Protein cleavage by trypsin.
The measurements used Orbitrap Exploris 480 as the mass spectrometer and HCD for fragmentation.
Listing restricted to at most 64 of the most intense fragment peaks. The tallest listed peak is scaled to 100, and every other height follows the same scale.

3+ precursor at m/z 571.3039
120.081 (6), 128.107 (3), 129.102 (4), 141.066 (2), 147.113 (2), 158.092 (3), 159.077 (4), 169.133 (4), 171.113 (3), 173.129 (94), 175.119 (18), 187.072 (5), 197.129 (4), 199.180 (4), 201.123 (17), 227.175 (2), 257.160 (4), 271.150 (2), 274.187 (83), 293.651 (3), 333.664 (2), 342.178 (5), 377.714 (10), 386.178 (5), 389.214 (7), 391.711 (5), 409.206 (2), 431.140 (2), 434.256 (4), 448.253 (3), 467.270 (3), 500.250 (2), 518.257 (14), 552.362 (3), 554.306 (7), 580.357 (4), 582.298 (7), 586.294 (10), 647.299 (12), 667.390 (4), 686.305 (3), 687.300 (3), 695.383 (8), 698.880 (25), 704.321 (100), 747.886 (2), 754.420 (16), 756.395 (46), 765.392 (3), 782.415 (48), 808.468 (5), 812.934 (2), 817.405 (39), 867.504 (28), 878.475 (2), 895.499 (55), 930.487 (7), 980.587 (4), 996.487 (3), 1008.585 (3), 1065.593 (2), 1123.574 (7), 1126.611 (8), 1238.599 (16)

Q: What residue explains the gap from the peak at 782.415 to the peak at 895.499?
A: The distance between the peaks is 113.084, which fits the residue mass of leucine or isoleucine (L/I), 113.084.

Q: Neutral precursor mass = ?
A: 1710.890 Da; that is (m/z − 1.00728) times 3.

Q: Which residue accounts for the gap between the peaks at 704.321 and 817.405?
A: Measured gap 113.084 versus residue mass 113.084: a match to leucine or isoleucine (L/I).

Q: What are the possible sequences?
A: SLDNRPVIIGEEDVR, probability 0.99

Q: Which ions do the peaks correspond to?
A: 704.321 (y6), 173.129 (a2), 274.187 (y2), 895.499 (b8), 782.415 (b7), 756.395 (y13++), 817.405 (y7), 867.504 (a8), 698.880 (y12++), 175.119 (y1), 201.123 (b2), 754.420 (a7), 518.257 (y4), 647.299 (y5), 586.294 (b5), 1126.611 (y10), 930.487 (y8), 389.214 (y3), 391.711 (b7++), 187.072 (GE internal), 386.178 (DNR internal), 342.178 (b6++), 197.129 (PV internal), 169.133 (PV-CO internal), 159.077 (GE-CO internal), 199.180 (II-CO internal), 257.160 (y2-NH3), 980.587 (a9), 1008.585 (b9), 293.651 (b5++), 158.092 (y1-NH3), 171.113 (IG internal), 467.270 (NRPV internal), 686.305 (y6-H2O), 687.300 (y6-NH3), 765.392 (b7-NH3), 448.253 (b8++), 500.250 (y4-H2O), 431.140 (GEED internal), 271.150 (NR internal), 878.475 (b8-NH3), 747.886 (y13-NH3++), 409.206 (y7++), 227.175 (II internal), 812.934 (y14++), 333.664 (b6-NH3++)

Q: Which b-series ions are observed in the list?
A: b2, b5, b6, b7, b8 and b9.